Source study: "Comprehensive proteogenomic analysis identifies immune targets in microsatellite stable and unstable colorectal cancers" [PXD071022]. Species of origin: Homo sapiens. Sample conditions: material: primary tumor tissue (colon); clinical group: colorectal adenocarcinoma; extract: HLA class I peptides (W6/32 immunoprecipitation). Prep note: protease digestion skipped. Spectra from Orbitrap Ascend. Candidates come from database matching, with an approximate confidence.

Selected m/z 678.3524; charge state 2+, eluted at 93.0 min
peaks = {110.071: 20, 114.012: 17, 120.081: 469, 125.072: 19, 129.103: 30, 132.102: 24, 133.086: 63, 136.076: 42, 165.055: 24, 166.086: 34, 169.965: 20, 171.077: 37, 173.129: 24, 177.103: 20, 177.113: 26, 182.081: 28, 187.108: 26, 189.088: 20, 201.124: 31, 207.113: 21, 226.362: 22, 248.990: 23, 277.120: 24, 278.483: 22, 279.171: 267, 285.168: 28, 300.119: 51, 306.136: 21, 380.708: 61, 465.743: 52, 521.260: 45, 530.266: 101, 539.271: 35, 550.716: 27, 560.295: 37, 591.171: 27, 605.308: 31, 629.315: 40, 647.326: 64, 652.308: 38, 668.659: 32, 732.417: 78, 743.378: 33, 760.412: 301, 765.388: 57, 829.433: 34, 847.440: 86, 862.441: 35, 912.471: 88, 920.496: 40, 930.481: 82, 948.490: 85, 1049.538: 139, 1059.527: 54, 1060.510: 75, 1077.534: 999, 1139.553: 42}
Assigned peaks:
y1 132.10
y2 279.17
b2 285.17
b4 560.30
b5 647.33
b6 760.41
b6^2 380.71
b7 847.44
b8 948.49
b9 1077.53
b9^2 539.27
b5-18 629.32
b6-17 743.38
b7-18 829.43
b8-18 930.48
b8-18^2 465.74
b9-18 1059.53
b9-17 1060.51
b9-18^2 530.27
a6 732.42
a8 920.50
a9 1049.54
internal-ST-18 171.08
internal-SI-28 173.13
internal-ST 189.09
internal-SI 201.12
internal-EF 277.12
Imm-F 120.08
Candidate: QRFQSISTEFL
Probability correct: 99%
Next best: none close
Modifications: none | Formula: C61H94N16O19 | Error: +1.6 ppm | Bonds covered: 8 of 10 | Observed mass: 1354.690 Da